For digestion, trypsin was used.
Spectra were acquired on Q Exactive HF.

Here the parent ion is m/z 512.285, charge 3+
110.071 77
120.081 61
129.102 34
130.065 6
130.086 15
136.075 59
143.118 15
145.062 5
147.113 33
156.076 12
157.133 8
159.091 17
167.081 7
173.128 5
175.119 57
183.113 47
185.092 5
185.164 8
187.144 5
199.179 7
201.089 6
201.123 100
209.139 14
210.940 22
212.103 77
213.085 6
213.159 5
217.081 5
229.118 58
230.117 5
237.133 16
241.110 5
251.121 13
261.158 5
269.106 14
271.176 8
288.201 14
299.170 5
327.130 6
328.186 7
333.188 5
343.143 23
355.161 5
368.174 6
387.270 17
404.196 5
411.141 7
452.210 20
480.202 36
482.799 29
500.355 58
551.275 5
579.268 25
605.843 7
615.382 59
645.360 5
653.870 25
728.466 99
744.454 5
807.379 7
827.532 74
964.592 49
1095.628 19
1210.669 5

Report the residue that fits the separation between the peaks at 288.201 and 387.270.
Here the gap is 99.069, a match for valine (V) with its residue mass of 99.068.

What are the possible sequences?
* IDPNMHVIDIVLR, probability 0.99

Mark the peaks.
mz,ion
175.119,y1 +R
288.201,y2 +L
387.270,y3 +V
500.355,y4 +I
615.382,y5 +D
728.466,y6 +I
827.532,y7 +V
964.592,y8 +H
482.799,y8²⁺
1095.628,y9 +M
653.870,y11²⁺ +PN
229.118,b2 +ID
807.379,b7
404.196,b7²⁺
271.176,y2-NH3
645.360,y11-NH3²⁺
201.123,a2
185.092,DP-CO internal
185.164,VI-CO internal
209.139,HV-CO internal
212.103,PN internal
213.085,DP internal
213.159,VI internal
237.133,HV internal
241.110,MH-CO internal
269.106,MH internal
327.130,DPN internal
328.186,VID internal
343.143,PNM internal
368.174,MHV internal
480.202,PNMH internal
579.268,PNMHV internal
110.071,immonium H

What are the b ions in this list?
b2 and b7.

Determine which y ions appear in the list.
y1, y2, y3, y4, y5, y6, y7, y8, y9 and y11.